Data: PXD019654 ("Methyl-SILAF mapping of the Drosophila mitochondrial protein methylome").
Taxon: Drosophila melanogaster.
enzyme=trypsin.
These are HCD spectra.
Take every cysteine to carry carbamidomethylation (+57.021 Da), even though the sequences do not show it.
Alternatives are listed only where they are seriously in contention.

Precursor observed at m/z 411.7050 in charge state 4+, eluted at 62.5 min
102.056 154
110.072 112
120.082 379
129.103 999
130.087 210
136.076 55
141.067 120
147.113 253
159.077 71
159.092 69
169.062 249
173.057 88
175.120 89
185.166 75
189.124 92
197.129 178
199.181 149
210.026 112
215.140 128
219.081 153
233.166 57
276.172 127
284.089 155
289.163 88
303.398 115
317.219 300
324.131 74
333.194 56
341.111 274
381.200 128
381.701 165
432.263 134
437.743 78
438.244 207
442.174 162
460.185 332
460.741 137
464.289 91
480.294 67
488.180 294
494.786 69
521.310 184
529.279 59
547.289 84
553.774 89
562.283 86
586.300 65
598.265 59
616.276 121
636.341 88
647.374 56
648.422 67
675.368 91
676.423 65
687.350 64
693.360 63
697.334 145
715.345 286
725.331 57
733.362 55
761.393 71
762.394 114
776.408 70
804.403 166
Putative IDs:
- GEHLTGEFRDNVNR, 90%
PTMs: none | Calculated monoisotopic mass: 1642.7812 Da | Mass error: +5.9 ppm | Backbone bonds with an ion: 5 of 13 | Source protein: GH16740p (GstT4, Q8MRM0) | Position in protein: 40-53 | Protein's organism: Drosophila melanogaster | Precursor neutral mass: 1642.791 Da | Order not fixed by the main ion series: G1-H3, L4-T5, G6-E7, F8-V12
What each peak is: imm(F) = 120.082, b2-H2O = 169.062, imm(E) = 102.056, y7++ = 460.741, imm(H) = 110.072, y1 = 175.120, y9++ = 553.774, y2 = 289.163, b3 = 324.131, a2 = 159.077